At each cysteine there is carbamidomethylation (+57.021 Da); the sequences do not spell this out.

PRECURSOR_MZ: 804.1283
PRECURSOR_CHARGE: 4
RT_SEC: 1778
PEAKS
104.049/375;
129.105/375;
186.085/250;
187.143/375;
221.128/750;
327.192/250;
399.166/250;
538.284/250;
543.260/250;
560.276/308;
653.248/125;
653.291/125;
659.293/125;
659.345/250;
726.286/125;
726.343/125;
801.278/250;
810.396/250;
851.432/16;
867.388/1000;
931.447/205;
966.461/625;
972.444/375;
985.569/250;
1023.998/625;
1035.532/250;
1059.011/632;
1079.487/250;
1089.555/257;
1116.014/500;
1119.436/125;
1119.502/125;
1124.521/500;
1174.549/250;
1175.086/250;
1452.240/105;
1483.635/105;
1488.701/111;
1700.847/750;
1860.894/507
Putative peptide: TFEDFGGIVMANACGPCIGQWDRQDIKK (prob. 0.60)
Precursor neutral mass: 3212.484 Da
Annotated peaks: a2 = 221.128, b8 = 867.388, b9 = 966.461, y18++ = 1059.011, b10-H2O = 1079.487, y19-NH3++ = 1116.014, y19++ = 1124.521, y14 = 1700.847, y15 = 1860.894

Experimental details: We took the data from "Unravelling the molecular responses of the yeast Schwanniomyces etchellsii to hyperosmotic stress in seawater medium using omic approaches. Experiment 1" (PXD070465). Sample details: organism: Schwanniomyces etchellsii; strain: CECT 11406; material: yeast cells. The digestion used trypsin. Data were collected on TripleTOF 6600+.